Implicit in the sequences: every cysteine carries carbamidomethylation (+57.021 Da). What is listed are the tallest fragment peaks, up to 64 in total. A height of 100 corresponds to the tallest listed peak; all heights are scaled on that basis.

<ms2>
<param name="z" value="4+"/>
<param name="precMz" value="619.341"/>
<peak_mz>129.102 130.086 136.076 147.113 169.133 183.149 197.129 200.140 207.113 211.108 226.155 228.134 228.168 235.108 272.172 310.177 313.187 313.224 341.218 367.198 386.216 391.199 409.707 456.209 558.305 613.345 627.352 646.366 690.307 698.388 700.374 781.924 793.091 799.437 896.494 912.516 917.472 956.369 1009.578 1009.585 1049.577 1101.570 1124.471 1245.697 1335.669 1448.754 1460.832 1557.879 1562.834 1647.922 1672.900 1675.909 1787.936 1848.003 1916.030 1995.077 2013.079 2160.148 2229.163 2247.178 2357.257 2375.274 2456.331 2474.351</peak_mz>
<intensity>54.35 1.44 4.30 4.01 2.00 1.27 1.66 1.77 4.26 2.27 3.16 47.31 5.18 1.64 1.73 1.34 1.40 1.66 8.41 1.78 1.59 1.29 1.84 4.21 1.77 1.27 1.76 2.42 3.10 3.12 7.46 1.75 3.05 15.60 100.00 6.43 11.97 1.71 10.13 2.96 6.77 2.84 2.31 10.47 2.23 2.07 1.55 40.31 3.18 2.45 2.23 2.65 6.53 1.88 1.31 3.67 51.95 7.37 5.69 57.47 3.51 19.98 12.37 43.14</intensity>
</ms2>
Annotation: 129.102 -> y1-H2O, 130.086 -> y1-NH3, 136.076 -> immonium Y, 147.113 -> y1, 169.133 -> internal PV-CO, 197.129 -> internal PV, 207.113 -> internal SF-CO, 226.155 -> internal PK, 228.168 -> b2, 235.108 -> internal SF, 310.177 -> y2, 313.187 -> internal PSK, 367.198 -> y3, 456.209 -> internal PKDD, 558.305 -> y15^3+, 627.352 -> y5, 646.366 -> internal PSKPVH, 698.388 -> y6, 781.924 -> b14^2+, 799.437 -> y7, 912.516 -> y8, 917.472 -> b8, 1049.577 -> y9, 1245.697 -> y11, 1460.832 -> y13, 1557.879 -> y14, 1562.834 -> b14, 1647.922 -> a15, 1672.900 -> y15, 1675.909 -> b15, 1787.936 -> y16, 1848.003 -> b17, 1916.030 -> y17, 1995.077 -> b18, 2013.079 -> y18, 2160.148 -> y19, 2229.163 -> y20-H2O, 2247.178 -> y20, 2357.257 -> y21-H2O, 2375.274 -> y21, 2474.351 -> precursor
First choice: VKSFPKDDPSKPVHLTAFLGYK
Confidence in the match: 0.99
Modifications: none
Calculated monoisotopic mass: 2473.3369 Da
Share of listed intensity explained: 65%
Backbone bonds with an ion: 19 of 21
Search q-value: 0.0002
Organism: Homo sapiens
Observed mass: 2473.335 Da
Order taken from the database: S10-K11, P12-V13

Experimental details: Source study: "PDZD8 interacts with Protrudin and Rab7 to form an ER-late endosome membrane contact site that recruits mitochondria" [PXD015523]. Species of origin: Homo sapiens. DSP-crosslinked HCT116 lysates; antibody pull-down on protein G magnetic beads, on-column trypsin digestion, C18 StageTips; 50 cm PepMap column, 140 min gradient, Q Exactive Plus, data-dependent top-10 HCD; MaxQuant/Andromeda peak lists. Sample conditions: strain: HCT116; material: cells; treatment: DSP crosslinking; extract: immunoprecipitation, on-bead tryptic digest. Digest: trypsin. The measurements were made on Q Exactive Plus. Peaks come from MaxQuant's processed lists, in which most multiply charged fragments are given as 1+.